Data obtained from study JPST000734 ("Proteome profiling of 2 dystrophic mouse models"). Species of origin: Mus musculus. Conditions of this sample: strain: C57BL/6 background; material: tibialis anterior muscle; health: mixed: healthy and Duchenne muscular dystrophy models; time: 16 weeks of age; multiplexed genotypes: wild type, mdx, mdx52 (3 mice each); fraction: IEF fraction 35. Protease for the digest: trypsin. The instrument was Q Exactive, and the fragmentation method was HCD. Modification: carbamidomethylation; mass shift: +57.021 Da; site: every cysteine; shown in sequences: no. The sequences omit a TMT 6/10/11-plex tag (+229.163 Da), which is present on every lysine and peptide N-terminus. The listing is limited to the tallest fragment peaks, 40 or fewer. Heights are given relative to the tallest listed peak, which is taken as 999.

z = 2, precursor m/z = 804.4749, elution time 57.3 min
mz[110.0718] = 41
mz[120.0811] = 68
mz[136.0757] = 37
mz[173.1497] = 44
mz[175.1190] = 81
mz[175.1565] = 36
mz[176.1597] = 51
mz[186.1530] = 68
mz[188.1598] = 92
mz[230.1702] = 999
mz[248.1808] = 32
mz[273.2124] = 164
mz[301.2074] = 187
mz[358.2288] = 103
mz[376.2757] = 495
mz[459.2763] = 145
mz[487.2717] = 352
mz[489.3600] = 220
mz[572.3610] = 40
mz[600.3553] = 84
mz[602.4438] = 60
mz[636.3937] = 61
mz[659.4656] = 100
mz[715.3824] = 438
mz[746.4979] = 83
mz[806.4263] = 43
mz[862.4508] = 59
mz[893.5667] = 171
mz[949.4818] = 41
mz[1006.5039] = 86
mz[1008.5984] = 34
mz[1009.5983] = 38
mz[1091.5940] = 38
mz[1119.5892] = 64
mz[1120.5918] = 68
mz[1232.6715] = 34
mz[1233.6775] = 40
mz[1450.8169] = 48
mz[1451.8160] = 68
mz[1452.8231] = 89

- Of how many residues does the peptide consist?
  Length: 11 residues.

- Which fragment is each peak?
  m/z 376.2757: y1
m/z 489.3600: y2
m/z 602.4438: y3
m/z 659.4656: y4
m/z 746.4979: y5
m/z 893.5667: y6
m/z 1008.5984: y7
m/z 301.2074: b1
m/z 358.2288: b2
m/z 487.2717: b3
m/z 600.3553: b4
m/z 715.3824: b5
m/z 862.4508: b6
m/z 949.4818: b7
m/z 1006.5039: b8
m/z 1119.5892: b9
m/z 1232.6715: b10
m/z 273.2124: a1
m/z 459.2763: a3
m/z 572.3610: a4
m/z 1091.5940: a9
m/z 120.0811: imm(F)
m/z 230.1702: intact tag
m/z 1009.5983: y7 M+1
m/z 1120.5918: b9 M+1
m/z 1233.6775: b10 M+1

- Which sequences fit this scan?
  AGELDFSGLLK
Confidence: confident
Close rivals: n/a